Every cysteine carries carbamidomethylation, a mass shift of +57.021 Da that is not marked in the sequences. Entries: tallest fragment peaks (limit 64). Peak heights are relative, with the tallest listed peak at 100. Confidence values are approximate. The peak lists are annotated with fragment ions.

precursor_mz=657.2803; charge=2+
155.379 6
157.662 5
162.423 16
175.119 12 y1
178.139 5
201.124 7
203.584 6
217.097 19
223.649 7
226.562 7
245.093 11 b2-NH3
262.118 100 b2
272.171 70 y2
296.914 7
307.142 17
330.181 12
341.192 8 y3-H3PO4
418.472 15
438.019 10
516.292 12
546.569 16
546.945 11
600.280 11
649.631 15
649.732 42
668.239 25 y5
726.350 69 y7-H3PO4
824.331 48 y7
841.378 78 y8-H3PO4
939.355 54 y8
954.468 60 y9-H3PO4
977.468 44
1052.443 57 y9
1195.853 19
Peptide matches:
1. FNLDGVNDS[+79.9663]PR, probability 99%
Modified residues: phosphorylation on S9; Theoretical neutral mass: 1312.5449 Da; Bond coverage: 6 of 10; Measured neutral mass: 1312.546 Da

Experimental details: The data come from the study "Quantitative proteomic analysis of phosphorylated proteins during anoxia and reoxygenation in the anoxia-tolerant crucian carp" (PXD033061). Source organism: Carassius carassius. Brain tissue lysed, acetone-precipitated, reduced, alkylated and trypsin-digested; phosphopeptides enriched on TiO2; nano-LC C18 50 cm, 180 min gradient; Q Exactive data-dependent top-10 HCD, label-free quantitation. Conditions of this sample: material: brain; extract: phosphopeptides (TiO2 enrichment). Proteolysis was carried out with trypsin. The instrument used was Q Exactive.